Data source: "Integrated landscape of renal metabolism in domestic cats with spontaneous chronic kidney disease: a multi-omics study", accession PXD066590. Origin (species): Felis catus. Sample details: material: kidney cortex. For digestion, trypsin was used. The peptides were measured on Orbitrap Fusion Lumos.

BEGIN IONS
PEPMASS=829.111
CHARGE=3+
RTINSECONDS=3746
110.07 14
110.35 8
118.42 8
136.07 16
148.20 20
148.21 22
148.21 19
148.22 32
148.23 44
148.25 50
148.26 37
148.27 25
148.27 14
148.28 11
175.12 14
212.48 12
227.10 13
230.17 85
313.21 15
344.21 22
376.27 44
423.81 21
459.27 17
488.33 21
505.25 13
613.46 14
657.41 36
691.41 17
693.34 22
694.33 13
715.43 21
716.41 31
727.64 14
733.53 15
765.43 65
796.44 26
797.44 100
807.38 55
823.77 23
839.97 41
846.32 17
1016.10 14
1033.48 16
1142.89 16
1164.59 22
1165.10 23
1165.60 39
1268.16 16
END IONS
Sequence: [TMT6plex]-NYGENPEAYNEELK[TMT6plex]K[TMT6plex]
Probability correct: 99%
Alternatives: none
Mods: a TMT 6/10/11-plex tag on the N-terminus, a TMT 6/10/11-plex tag on K14 and a TMT 6/10/11-plex tag on K15 | Theoretical neutral mass: 2484.3105 Da | Share of listed intensity explained: 30% | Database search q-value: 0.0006 | Species: Felis catus | Precursor neutral mass: 2484.311 Da
Explained peaks:
- imm(Y), 136.07
- intact tag, 230.17
- b1, 344.21
- y1, 376.27
- y3++, 423.81
- y4++, 488.33
- y7++, 691.41
- b4, 693.34
- y2, 733.53
- b5, 807.38
- y10++, 839.97
- b7, 1033.48